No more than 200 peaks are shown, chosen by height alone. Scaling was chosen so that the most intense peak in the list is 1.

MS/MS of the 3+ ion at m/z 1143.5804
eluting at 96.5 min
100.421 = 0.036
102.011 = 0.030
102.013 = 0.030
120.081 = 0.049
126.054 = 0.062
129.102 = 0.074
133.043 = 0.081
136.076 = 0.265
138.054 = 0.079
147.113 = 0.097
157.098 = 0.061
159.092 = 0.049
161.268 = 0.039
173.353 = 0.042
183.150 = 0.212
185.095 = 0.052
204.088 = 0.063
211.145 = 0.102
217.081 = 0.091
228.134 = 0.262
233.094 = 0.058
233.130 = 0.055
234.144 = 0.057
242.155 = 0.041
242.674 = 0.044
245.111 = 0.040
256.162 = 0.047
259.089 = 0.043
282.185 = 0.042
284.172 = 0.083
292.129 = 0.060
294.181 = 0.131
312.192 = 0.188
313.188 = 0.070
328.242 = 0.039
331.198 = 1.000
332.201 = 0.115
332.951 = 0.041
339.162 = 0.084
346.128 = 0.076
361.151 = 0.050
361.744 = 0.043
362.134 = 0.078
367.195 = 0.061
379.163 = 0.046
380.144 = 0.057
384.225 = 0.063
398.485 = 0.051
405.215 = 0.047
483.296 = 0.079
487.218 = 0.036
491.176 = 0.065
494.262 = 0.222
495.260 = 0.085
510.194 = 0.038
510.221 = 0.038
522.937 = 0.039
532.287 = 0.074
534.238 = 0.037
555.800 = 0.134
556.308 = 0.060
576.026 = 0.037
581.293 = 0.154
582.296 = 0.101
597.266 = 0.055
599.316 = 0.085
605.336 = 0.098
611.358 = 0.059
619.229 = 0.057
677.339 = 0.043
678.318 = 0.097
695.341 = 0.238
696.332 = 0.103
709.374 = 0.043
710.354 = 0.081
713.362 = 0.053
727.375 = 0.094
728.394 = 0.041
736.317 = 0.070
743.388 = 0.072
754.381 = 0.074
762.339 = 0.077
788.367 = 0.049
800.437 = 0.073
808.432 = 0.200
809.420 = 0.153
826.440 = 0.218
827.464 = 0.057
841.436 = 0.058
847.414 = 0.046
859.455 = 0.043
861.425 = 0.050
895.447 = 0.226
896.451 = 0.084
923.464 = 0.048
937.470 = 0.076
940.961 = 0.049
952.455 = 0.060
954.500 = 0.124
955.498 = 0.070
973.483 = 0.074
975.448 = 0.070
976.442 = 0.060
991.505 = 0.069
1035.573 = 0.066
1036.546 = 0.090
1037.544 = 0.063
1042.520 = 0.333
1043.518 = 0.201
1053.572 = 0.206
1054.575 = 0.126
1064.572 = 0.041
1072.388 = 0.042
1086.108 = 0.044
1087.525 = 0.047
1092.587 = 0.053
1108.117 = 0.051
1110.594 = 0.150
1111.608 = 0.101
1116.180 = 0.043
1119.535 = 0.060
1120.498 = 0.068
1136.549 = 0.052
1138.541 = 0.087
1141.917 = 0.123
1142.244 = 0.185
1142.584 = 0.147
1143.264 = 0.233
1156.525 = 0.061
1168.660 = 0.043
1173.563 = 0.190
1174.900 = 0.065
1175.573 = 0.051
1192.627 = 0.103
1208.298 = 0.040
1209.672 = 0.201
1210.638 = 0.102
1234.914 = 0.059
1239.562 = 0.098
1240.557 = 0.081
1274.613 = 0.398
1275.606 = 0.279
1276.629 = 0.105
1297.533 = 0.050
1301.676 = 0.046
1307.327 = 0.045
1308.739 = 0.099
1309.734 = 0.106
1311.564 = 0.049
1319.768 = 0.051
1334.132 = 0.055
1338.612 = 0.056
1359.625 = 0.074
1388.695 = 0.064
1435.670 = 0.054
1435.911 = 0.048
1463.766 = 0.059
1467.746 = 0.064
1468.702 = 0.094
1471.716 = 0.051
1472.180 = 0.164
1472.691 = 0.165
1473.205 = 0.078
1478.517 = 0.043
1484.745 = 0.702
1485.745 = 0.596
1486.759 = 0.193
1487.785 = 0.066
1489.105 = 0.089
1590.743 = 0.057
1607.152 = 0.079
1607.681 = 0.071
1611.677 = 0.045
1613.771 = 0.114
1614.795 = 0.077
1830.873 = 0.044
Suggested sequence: LSVGNQQVQVGVVQYSEEPITMFSLNSYPSK, probability 0.99
PTMs: none | Elemental formula: C152H238N38O50S | Monoisotopic mass: 3427.6970 Da | Error: +6.5 ppm | Explained intensity: 58% | Bonds covered: 22 of 30 | Species: Mus musculus | Order not shown by the fragments: L1-S2, V3-Q6, Q14-E17, P19-I20
Identified fragments: 331.198 = y3 | 1484.745 = y13 | 1485.745 = y13 isotope | 1274.613 = y11 | 1042.520 = y9 | 1275.606 = y11 isotope | 136.076 = immonium Y | 228.134 = int(QV) | 695.341 = y6 | 895.447 = y8 | 494.262 = y4 | 826.440 = b8 | 183.150 = int(PI-CO) | 1053.572 = b10 | 1209.672 = b12 | 1043.518 = y9 isotope | 808.432 = y7 | 1486.759 = y13 2nd isotope | 1173.563 = y10 | 312.192 = int(PIT) | 581.293 = y5 | 809.420 = b8-NH3 | 1110.594 = b11 | 294.181 = int(PIT-H2O) | 1054.575 = b10 isotope | 954.500 = b9 | 332.201 = y3 isotope | 1613.771 = y14 | 1309.734 = b13 isotope | 1192.627 = b12-NH3 | 211.145 = int(PI) | 582.296 = y5 isotope | 1308.739 = b13 | 678.318 = y6-NH3 | 147.113 = y1 | 727.375 = b7 | 217.081 = int(SE) | 1036.546 = b10-NH3 | 599.316 = b6 | 896.451 = y8 isotope | 339.162 = y6-H2O++ | 710.354 = b7-NH3 | 362.134 = int(YSE-H2O) | 1614.795 = y29++ | 937.470 = b9-NH3 | 346.128 = int(SEE) | 129.102 = y1-H2O | 955.498 = b9 isotope | 313.188 = y3-H2O | 1035.573 = b10-H2O | 1037.544 = b10-NH3 isotope | 384.225 = int(VQVG) | 1156.525 = y10-NH3 | 157.098 = y3-H2O++ | 292.129 = int(QY) | 233.094 = int(TM) | 234.144 = y2 | 380.144 = int(YSE) | 1092.587 = b11-H2O | 361.151 = int(QYS-H2O) | 120.081 = immonium F | 379.163 = int(QYS) | 709.374 = b7-H2O | 282.185 = b3-H2O

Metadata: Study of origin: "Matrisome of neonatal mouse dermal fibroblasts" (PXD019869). organism=Mus musculus. Proteolytic enzyme: trypsin. Data were collected on LTQ Orbitrap Velos.